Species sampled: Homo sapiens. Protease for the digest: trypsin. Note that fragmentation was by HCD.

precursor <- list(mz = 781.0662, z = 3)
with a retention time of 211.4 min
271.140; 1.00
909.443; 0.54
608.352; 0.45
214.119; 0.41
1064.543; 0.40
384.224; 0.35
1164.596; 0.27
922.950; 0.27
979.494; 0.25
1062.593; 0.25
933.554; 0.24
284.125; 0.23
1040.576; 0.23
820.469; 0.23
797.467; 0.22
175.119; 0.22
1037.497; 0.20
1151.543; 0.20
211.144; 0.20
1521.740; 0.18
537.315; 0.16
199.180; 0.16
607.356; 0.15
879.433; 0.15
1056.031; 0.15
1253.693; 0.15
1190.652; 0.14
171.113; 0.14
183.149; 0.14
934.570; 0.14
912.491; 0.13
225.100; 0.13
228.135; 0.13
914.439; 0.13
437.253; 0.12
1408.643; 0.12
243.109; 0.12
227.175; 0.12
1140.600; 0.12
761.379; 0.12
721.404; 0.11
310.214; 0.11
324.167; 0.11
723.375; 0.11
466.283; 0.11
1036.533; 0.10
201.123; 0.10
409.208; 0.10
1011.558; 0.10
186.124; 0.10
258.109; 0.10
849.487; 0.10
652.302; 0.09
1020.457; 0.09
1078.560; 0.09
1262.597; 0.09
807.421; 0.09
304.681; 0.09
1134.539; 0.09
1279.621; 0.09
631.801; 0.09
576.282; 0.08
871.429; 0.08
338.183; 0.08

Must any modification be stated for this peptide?
Yes. Modification entry: carbamylation on the N-terminus.

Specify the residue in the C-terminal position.
K (lysine).

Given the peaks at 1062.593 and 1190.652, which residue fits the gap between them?
For a gap of 128.059, the match is glutamine (Q), with residue mass 128.059.

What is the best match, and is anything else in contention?
[Carbamyl]-AVGLISHVLEQNQEGDAAYRK, probability 0.99

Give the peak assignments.
171.11 = int. GL, 186.12 = a2, 199.18 = int. LI-CO, 201.12 = int. IS, 214.12 = b2, 225.10 = int. SH, 227.18 = int. LI, 243.11 = int. QN, 258.11 = int. EQ, 271.14 = b3, 304.68 = y5^2, 324.17 = int. SHV, 338.18 = int. ISH, 384.22 = b4, 437.25 = int. ISHV, 466.28 = y3, 537.32 = y4, 576.28 = y10^2, 608.35 = y5, 631.80 = y11-NH3^2, 721.40 = b7, 723.38 = y6, 761.38 = y13^2, 820.47 = b8, 879.43 = y15^2, 909.44 = y8, 914.44 = y16-NH3^2, 922.95 = y16^2, 933.55 = b9, 979.49 = y17^2, 1037.50 = y9, 1056.03 = y19-NH3^2, 1062.59 = b10, 1064.54 = y19^2, 1151.54 = y10, 1190.65 = b11, 1262.60 = y11-NH3, 1279.62 = y11, 1408.64 = y12, 1521.74 = y13

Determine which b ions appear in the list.
b2, b3, b4, b7, b8, b9, b10 and b11.